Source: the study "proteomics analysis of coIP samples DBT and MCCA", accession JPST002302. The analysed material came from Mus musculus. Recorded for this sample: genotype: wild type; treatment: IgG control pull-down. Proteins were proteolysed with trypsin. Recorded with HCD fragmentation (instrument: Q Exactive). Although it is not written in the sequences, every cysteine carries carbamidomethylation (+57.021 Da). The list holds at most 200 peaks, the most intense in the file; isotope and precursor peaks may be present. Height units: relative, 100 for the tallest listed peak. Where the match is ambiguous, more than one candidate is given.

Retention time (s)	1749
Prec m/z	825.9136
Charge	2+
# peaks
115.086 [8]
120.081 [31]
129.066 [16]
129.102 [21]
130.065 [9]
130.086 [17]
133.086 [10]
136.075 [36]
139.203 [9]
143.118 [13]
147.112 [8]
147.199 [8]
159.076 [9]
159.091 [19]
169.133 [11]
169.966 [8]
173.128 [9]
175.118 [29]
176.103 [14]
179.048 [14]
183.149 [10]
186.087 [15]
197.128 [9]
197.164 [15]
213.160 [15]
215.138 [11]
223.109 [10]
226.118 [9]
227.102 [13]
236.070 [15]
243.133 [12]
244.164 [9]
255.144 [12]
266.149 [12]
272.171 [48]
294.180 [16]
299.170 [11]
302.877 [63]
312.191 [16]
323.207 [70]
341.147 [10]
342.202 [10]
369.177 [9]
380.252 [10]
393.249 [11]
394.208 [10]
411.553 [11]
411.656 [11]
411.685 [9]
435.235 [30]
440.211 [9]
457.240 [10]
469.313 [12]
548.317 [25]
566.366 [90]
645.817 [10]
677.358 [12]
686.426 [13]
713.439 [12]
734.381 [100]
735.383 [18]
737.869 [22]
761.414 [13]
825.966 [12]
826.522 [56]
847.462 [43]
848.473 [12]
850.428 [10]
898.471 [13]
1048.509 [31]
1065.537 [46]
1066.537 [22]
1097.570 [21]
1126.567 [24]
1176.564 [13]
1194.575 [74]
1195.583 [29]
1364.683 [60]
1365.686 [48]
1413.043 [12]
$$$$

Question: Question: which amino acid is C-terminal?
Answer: Residue: arginine (R).

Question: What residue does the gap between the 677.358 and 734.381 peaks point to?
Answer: Delta = 57.023; match: glycine (G) (residue mass 57.021).

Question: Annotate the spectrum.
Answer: 136.075 [imm Y], 159.076 [b2], 159.091 [imm W], 175.118 [y1], 186.087 [internal-GQ], 215.138 [internal-LE-CO], 243.133 [internal-LE], 255.144 [y2-NH3], 272.171 [y2], 299.170 [internal-QGL], 435.235 [y3], 440.211 [b5-NH3], 457.240 [b5], 548.317 [y4], 645.817 [y10-NH3 2+], 677.358 [y5], 734.381 [y6], 735.383 [y6 13C], 737.869 [y12-H2O 2+], 847.462 [y7], 848.473 [y7 13C], 1048.509 [y8-NH3], 1065.537 [y8], 1066.537 [y8 13C], 1176.564 [y9-H2O], 1194.575 [y9], 1195.583 [y9 13C], 1364.683 [y11], 1365.686 [y11 13C]

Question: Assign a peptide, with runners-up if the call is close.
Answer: {"TGQGLEW(diox)IGEIYPR": "strong, 90%"}

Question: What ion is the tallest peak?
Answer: m/z 734.381: y6, the last 6 residues (GEIYPR), charge 1+.

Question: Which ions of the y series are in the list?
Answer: y1, y2, y3, y4, y5, y6, y7, y8, y9 and y11.

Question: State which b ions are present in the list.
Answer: b2 and b5.

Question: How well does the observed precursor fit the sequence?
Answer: Referenced to the computed m/z of 825.9097, the error is +4.7 ppm.